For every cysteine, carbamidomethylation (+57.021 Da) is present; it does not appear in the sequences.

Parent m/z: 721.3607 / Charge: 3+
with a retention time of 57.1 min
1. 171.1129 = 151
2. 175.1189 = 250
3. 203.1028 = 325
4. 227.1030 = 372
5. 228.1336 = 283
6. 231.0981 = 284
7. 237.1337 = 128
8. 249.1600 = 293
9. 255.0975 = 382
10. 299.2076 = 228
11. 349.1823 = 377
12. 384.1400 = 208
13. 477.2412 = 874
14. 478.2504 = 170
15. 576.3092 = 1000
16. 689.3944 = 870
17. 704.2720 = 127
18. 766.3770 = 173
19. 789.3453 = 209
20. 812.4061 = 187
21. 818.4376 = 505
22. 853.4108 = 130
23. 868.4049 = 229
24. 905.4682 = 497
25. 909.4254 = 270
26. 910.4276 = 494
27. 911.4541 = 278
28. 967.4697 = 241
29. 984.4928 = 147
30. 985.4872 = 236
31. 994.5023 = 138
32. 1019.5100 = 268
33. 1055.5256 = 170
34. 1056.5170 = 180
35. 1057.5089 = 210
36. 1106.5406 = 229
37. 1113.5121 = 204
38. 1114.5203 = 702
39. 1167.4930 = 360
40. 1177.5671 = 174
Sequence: (ac)-TEELNKEVASNSELVQSSR (weak, 60%) or TEELNK(ac)EVASNSELVQSSR (very weak, 25%)
The fragments leave the site open.
Species: Homo sapiens
Fragment assignments (best match):
- int(VA), 171.1129
- y1, 175.1189
- int(LN), 228.1336
- b2-H2O, 255.0975
- y3, 349.1823
- b3-H2O, 384.1400
- y4, 477.2412
- y5, 576.3092
- y6, 689.3944
- y7, 818.4376
- b7-H2O, 868.4049
- y8, 905.4682
- b8-H2O, 967.4697
- b8, 985.4872
- y9, 1019.5100
- b9, 1056.5170
- y10, 1106.5406

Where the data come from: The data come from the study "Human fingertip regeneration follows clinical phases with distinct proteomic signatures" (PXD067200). The sample was sourced from Homo sapiens. Recorded for this sample: material: wound fluid; clinical group: fingertip amputation wound; treatment: silicone finger cap. The protease used was trypsin. Data acquired on Q Exactive HF.